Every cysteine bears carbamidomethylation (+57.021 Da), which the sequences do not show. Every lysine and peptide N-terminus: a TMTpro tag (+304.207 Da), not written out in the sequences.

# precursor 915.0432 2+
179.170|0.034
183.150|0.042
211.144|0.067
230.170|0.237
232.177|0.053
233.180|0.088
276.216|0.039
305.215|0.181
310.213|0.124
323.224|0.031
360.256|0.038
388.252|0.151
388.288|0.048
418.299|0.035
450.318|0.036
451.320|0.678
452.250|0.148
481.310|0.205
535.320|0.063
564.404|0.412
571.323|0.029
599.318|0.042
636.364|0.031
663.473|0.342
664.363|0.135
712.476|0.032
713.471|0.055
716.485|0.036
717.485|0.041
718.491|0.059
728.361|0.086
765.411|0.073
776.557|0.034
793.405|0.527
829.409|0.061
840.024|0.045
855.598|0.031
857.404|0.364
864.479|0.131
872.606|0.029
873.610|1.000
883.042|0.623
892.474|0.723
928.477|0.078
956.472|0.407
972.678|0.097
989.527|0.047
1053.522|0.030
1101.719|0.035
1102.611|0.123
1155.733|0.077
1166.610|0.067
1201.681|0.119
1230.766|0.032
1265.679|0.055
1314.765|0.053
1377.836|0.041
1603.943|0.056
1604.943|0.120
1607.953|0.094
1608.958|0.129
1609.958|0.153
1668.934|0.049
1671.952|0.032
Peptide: M[Oxidation]FEEVPIVIK
Confidence: almost certain
Formula: C73[13C]14H143N13[15N]4O22S
Calculated mass: 1828.0665 Da
Error: +2.9 ppm
Share of listed intensity explained: 75%
Protein: Eukaryotic translation initiation factor 3 subunit H (EIF3H, O15372)
Location: 197-206
Species: Homo sapiens
Precursor neutral mass: 1828.072 Da
Peptide ends: one end was not made by the enzyme
Residues whose order the peaks leave open: none
Assignments:
183.150: PI-CO internal
211.144: PI internal
305.215: cleaved tag
310.213: VPI internal
451.320: y1
452.250: b1
535.320: b2-CH4SO
564.404: y2
571.323: a2
599.318: b2
663.473: y3
664.363: b3-CH4SO
728.361: b3
776.557: y4
793.405: b4-CH4SO
829.409: a4
857.404: b4
873.610: y5
883.042: precursor-CH4SO++
892.474: b5-CH4SO
928.477: a5
956.472: b5
972.678: y6
989.527: b6-CH4SO
1053.522: b6
1101.719: y7
1102.611: b7-CH4SO
1166.610: b7
1201.681: b8-CH4SO
1230.766: y8
1265.679: b8
1314.765: b9-CH4SO
1377.836: y9

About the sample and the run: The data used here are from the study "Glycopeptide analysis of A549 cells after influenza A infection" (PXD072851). The peptides result from digestion with trypsin. Fragmentation method: HCD.